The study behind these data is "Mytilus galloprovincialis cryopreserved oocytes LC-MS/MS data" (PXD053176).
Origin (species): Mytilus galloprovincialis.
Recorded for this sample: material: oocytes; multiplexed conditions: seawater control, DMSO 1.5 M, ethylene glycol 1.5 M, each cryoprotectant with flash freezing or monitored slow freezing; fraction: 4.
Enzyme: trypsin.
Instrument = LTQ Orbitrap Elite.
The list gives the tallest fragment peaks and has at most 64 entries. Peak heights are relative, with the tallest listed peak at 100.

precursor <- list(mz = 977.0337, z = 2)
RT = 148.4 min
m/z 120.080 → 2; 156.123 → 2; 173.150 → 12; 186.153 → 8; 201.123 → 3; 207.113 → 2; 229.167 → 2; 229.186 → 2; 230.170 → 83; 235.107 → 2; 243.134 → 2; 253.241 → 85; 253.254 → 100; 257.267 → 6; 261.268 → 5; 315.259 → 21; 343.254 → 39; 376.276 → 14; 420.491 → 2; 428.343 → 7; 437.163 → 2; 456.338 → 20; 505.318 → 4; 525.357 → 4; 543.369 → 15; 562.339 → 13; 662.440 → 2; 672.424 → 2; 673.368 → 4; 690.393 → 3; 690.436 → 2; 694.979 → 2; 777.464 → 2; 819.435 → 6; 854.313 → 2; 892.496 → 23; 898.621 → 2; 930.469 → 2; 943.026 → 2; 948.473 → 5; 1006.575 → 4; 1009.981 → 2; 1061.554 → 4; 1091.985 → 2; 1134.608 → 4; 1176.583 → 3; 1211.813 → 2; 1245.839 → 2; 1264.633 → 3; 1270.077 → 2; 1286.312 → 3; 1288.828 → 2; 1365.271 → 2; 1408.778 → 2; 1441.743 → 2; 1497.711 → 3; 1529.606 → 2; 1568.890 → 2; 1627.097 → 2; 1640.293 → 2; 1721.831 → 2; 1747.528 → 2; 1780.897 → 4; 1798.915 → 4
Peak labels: imm. F 120.080; intact tag 230.170; a1 315.259; b1 343.254; y1 376.276; a2 428.343; SFSD internal 437.163; b2 456.338; y2 505.318; b3-H2O 525.357; b3 543.369; y3 562.339; a4 662.440; b4-H2O 672.424; y4-NH3 673.368; y4 690.393; b4 690.436; b5 777.464; y5 819.435; b6 892.496; y6-H2O 930.469; y6 948.473; y7 1061.554; b8 1134.608; y8 1176.583; y11 1497.711
Hits: {"(tmt)-LLSFSDLEEQGEK(tmt)": "99%"}
Mods: a TMT 6/10/11-plex tag on the N-terminus and a TMT 6/10/11-plex tag on K13 | Elemental formula: C81[13C]8H143N17[15N]2O29 | Calculated mass: 1952.0508 Da | Error: +1.0 ppm | Share of listed intensity explained: 50% | Backbone bonds with an ion: 12 of 12 | From protein: Long-chain-fatty-acid--CoA ligase (MGAL_10B018154, A0A8B6BMF4) | Protein positions: 228-240 | Organism: Mytilus galloprovincialis | Neutral mass: 1952.053 Da | Order not fixed by the main ion series: none